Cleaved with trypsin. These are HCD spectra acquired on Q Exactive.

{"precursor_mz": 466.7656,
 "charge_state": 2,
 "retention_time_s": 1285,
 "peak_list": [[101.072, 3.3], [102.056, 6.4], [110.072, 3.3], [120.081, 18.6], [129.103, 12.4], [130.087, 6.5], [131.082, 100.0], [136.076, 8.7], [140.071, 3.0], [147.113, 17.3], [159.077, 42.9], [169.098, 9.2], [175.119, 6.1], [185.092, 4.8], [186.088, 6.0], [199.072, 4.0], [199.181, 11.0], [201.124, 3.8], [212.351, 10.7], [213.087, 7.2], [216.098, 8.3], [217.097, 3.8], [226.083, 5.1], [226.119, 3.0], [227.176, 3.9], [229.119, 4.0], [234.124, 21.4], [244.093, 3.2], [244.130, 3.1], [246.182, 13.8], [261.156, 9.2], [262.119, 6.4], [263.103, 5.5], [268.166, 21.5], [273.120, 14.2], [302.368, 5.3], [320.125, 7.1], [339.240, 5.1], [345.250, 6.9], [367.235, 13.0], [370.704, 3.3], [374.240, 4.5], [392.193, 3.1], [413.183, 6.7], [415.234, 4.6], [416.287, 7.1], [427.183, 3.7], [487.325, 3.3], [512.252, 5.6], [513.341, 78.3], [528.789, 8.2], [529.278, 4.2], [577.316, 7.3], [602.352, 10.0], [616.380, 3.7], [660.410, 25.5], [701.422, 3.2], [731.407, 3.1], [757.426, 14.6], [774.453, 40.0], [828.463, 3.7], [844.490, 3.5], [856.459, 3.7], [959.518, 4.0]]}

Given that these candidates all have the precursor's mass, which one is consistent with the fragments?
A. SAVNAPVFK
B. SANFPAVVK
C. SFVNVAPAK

Option B: SANFPAVVK.

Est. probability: 99%
Peak annotations: 131.082 [a2], 513.341 [y5], 159.077 [b2], 774.453 [y7], 660.410 [y6], 268.166 [int. PAV], 234.124 [int. NF-CO], 120.081 [F immonium], 147.113 [y1], 757.426 [y7-NH3], 273.120 [b3], 246.182 [y2], 367.235 [int. PAVV], 129.103 [y1-H2O], 169.098 [int. PA], 416.287 [y4], 345.250 [y3], 130.087 [y1-NH3], 262.119 [int. NF], 186.088 [int. AN], 415.234 [int. FPAV], 828.463 [y8-NH3]